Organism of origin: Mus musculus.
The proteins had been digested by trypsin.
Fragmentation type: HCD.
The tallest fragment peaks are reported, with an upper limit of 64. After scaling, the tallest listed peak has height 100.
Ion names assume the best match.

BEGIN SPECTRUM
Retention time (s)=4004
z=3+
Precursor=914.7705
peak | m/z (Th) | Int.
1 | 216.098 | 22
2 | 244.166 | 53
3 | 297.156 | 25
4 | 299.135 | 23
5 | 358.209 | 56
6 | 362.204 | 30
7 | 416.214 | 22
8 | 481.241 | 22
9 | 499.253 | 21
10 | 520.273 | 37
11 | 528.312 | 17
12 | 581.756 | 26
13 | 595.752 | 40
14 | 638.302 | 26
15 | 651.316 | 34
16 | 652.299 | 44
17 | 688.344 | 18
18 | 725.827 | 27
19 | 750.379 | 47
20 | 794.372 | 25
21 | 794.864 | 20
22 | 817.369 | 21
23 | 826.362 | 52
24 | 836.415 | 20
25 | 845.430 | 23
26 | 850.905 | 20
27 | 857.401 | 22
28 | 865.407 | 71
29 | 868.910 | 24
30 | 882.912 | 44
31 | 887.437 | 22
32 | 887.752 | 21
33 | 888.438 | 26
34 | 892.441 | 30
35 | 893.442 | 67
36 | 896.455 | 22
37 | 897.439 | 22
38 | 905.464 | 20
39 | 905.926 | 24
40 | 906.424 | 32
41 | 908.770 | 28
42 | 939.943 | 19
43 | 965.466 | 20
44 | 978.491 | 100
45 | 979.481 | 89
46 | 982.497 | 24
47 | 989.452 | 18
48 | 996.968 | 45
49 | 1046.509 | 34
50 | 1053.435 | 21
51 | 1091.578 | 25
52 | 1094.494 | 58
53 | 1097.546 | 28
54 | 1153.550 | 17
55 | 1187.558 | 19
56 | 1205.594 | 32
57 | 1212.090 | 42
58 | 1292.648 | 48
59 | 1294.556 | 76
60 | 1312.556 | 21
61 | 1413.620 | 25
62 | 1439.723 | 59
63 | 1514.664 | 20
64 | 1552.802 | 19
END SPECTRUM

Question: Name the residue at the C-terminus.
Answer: Lysine, written K.

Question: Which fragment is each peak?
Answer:
- 362.20: y(3)
- 520.27: y(5)
- 651.32: y(6)
- 750.38: y(7)
- 865.41: y(8)
- 978.49: y(9)
- 1091.58: y(10)
- 1292.65: y(12)
- 1439.72: y(13)
- 1552.80: y(14)
- 845.43: y(15) 2+
- 982.50: y(17) 2+
- 1097.55: y(19) 2+
- 1212.09: y(21) 2+
- 1053.44: b(9)
- 595.75: b(10) 2+
- 652.30: b(11) 2+
- 725.83: b(12) 2+
- 826.36: b(14) 2+
- 882.91: b(15) 2+
- 996.97: b(17) 2+
- 1046.51: b(18) 2+
- 416.21: y(4)-NH3
- 481.24: y(9)-NH3 2+
- 836.42: y(15)-H2O 2+
- 905.46: y(16)-NH3 2+
- 817.37: b(14)-H2O 2+
- 893.44: prec-CH4SO 3+
- 908.77: prec-H2O 3+
- 216.10: internal SQ

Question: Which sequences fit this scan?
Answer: ATM(ox)TQTEHHHLFSNILDVMSASQK
ID confidence: near certain